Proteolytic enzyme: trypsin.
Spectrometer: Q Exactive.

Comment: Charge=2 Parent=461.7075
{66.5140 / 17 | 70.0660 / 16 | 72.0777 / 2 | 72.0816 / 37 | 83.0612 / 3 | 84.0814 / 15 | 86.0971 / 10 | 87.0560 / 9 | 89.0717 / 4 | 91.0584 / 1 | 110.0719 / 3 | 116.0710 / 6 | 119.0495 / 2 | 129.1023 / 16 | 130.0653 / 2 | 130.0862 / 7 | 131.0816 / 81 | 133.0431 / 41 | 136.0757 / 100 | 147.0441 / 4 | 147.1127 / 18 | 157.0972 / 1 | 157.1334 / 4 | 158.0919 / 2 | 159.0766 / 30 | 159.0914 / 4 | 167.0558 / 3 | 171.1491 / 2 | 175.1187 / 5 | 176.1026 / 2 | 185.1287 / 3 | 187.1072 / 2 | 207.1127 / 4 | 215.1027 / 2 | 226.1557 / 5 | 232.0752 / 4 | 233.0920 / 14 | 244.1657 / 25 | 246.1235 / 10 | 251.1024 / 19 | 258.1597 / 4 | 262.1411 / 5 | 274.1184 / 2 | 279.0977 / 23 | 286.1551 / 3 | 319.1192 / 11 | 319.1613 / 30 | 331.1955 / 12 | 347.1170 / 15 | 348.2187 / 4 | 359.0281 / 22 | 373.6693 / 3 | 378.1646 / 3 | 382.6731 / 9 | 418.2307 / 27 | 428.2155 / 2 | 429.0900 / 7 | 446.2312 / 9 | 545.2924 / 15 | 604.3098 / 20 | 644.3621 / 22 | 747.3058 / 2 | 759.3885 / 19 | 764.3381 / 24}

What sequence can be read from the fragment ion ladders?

The precursor at m/z 461.7075 with charge 2+ has a neutral mass of 921.400 Da.

y ladder, read from the C-terminal end, beginning with water plus a proton (19.018):
y1 147.1127: +128.0949 = K
y2 262.1411: +115.0284 = D
y3 319.1613: +57.0202 = G
y4 418.2307: +99.0694 = V
y5 604.3098: +186.0791 = W
y6 764.3381: +160.0283 = C(+57.02)
From the final y ion to the full peptide (MH+): 158.07 = a gap consistent with A + S, or G + T

That gives {158.07}C[+57.0215]WVGDK; these steps do not settle the rest.

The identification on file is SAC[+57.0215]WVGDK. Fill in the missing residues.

- SA: calculated 158.069, observed 158.07
Total: 921.401 Da calculated, 921.400 Da from the precursor.

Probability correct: 0.99
Ion assignments: 72.0816 is imm. V, 84.0814 is imm. K-NH3, 129.1023 is y1-H2O+, 130.0862 is y1-NH3+, 131.0816 is a2+, 133.0431 is imm. C(cam), 147.1127 is y1+, 159.0766 is b2+, 159.0914 is imm. W, 262.1411 is y2+, 319.1613 is y3+, 373.6693 is y6-H2O++, 382.6731 is y6++, 418.2307 is y4+, 604.3098 is y5+, 747.3058 is y6-NH3+, 764.3381 is y6+
Further peaks fit a co-eluting peptide: YDVVDSPK (2+, m/z 461.73): 244.1657 is y2+, 279.0977 is b2+, 331.1955 is y3+, 378.1646 is b3+, 545.2924 is y5+, 644.3621 is y6+, 759.3885 is y7+